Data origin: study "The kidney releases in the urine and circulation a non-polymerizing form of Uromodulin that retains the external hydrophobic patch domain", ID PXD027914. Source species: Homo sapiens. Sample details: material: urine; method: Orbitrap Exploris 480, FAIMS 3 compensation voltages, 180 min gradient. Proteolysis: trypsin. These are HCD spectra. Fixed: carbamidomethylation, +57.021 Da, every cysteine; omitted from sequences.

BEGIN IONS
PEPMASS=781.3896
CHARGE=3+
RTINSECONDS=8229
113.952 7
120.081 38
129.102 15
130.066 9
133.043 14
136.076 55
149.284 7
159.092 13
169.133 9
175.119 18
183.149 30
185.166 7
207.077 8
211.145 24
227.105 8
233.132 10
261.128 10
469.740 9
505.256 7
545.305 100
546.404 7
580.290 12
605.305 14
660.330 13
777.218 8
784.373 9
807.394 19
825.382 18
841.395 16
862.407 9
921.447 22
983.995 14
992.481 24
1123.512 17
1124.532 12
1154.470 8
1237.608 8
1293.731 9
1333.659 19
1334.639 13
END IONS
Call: M[Oxidation]LTATQYIAPLMANFDPSVSR, 99%
Calculated monoisotopic mass: 2341.1446 Da; Backbone bonds with an ion: 10 of 20; Protein: Plexin domain-containing protein 2 (PLXDC2, Q6UX71); Protein positions: 192-212; Residues the ladder does not order: M1-L2, T3-Y7, I8-A9, P10-L11, P17-S20
Labelled peaks:
175.119 → y1 +R
545.305 → y5
660.330 → y6 +D
807.394 → y7 +F
921.447 → y8 +N
992.481 → y9 +A
1123.512 → y10 +M
1333.659 → y12 +PL
261.128 → b2 +M[Oxidation]L
825.382 → b7
233.132 → a2
183.149 → internal-PL-28
211.145 → internal-PL
120.081 → imm(F)
136.076 → imm(Y)